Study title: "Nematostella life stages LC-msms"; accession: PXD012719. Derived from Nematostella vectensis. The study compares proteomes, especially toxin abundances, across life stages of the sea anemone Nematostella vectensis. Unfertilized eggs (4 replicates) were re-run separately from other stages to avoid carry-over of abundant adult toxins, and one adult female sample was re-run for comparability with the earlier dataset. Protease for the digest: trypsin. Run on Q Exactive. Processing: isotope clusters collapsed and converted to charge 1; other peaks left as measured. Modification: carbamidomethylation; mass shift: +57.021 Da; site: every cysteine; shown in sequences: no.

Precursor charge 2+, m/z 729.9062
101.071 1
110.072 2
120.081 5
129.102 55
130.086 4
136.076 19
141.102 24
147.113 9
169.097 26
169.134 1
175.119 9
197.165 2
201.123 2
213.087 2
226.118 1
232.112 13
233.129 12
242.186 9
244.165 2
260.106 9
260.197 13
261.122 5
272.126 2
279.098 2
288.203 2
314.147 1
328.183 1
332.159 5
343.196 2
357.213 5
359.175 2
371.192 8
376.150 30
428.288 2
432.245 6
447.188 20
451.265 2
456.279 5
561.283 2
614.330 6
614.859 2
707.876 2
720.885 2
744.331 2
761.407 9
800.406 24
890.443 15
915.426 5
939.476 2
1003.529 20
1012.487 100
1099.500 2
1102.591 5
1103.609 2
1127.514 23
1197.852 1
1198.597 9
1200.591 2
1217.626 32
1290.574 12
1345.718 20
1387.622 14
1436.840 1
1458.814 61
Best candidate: IKDVLESLEGDLK, high, 99%
PTMs: none | Chemical formula: C64H111N15O23 | Mass error: +0.1 ppm | Neutral mass: 1457.798 Da | Order not shown by the fragments: S7-L8, G10-D11
Fragment ions: 129.102 y1-H2O; 1217.626 y11; 1345.718 y12; 1003.529 y9; 890.443 y8; 260.197 y2; 242.186 b2; 761.407 y7; 147.113 y1; 432.245 y4; 456.279 b4; 1102.591 y10; 357.213 b3; 130.086 y1-NH3; 561.283 y5; 1200.591 y11-NH3; 428.288 a4; 343.196 int. KDV